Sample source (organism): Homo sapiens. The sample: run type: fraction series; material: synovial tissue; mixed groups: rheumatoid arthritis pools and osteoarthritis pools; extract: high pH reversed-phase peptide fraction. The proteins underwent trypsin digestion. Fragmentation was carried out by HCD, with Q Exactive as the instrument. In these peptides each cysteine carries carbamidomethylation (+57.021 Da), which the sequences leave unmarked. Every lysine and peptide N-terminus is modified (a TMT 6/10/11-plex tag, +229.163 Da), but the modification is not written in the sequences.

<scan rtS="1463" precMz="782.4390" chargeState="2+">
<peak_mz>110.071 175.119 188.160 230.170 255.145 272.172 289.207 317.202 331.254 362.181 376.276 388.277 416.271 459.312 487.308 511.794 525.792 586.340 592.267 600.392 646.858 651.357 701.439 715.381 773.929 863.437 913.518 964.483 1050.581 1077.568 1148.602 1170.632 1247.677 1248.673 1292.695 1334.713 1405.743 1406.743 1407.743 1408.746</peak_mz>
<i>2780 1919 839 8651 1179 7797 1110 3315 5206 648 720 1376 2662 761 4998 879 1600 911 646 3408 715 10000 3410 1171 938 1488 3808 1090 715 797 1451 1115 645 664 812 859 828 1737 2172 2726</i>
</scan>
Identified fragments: 175.119 y1, 272.172 y2, 651.357 y5, 863.437 y7, 964.483 y8, 1077.568 y9, 1148.602 y10, 1247.677 y11, 317.202 b1, 416.271 b2, 487.308 b3, 600.392 b4, 701.439 b5, 913.518 b7, 1050.581 b8, 525.792 b8++, 1292.695 b10, 646.858 b10++, 255.145 y2-NH3, 289.207 a1, 388.277 a2, 459.312 a3, 773.929 parent-NH3++, 110.071 imm H, 230.170 tag ion, 1248.673 y11 isotope
Peptide candidates: {"SVAITPDHLEPR": "99%"}
Precursor mass error: +1.0 ppm; Intensity explained: 77%